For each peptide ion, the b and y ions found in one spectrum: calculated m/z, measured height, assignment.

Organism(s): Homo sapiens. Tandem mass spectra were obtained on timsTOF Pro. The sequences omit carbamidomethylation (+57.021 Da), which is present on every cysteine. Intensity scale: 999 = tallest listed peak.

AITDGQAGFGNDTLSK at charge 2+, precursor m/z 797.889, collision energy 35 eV
234.145 551 y2
286.176 452 b3
347.229 341 y3
401.203 313 b4
448.277 392 y4
458.225 174 b5
563.304 178 y5
586.283 139 b6
657.320 611 b7
677.346 258 y6
714.342 436 b8
734.368 999 y7
861.410 365 b9
881.436 551 y8
918.432 170 b10
938.458 258 y9
1009.495 234 y10
1032.474 309 b11
1137.553 246 y11
1194.575 194 y12
1309.602 52 y13
1410.650 226 y14

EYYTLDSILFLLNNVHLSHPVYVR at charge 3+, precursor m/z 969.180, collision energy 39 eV
293.113 594 b2
437.251 580 y3
456.177 999 b3
557.224 425 b4
633.372 763 y5
660.862 635 y11^2
670.308 391 b5
717.884 614 y12^2
774.426 729 y13^2
785.335 61 b6
830.968 648 y14^2
857.463 466 y7
872.367 203 b7
904.502 770 y15^2
961.044 587 y16^2
968.496 250 b16^2
970.547 419 y8
985.451 149 b8
1061.102 776 y18^2
1098.535 290 b9
1118.615 533 y19^2
1225.681 655 y21^2
1320.717 412 y11

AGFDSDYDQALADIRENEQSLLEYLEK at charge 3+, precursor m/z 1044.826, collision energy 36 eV
276.134 208 b3
276.155 575 y2
391.161 216 b4
478.193 298 b5
552.303 135 y4
593.220 351 b6
681.345 269 y5
756.284 273 b7
794.429 326 y6
825.920 285 y13^2
871.310 139 b8
882.462 188 y14^2
907.513 155 y7
939.976 428 y15^2
975.494 514 y16^2
994.546 257 y8
999.369 999 b9
1005.937 534 b18^2
1032.036 746 y17^2
1067.555 591 y18^2
1070.406 245 b10
1183.490 404 b11
1251.647 269 y10
1254.527 396 b12
1291.088 147 b23^2
1371.659 212 y23^2
1531.217 257 y26^2

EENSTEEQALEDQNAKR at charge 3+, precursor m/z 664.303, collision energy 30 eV
303.214 843 y2
586.805 999 y10^2
715.847 656 y12^2
731.379 395 y6
766.371 219 y13^2
809.887 749 y14^2
866.908 520 y15^2

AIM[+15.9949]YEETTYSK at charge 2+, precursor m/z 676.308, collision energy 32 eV
332.164 611 b3
397.208 999 y3
495.227 204 b4
498.256 444 y4
599.304 435 y5
624.270 416 b5
728.346 176 y6
753.312 389 b6
857.389 453 y7
1020.452 416 y8
1167.487 268 y9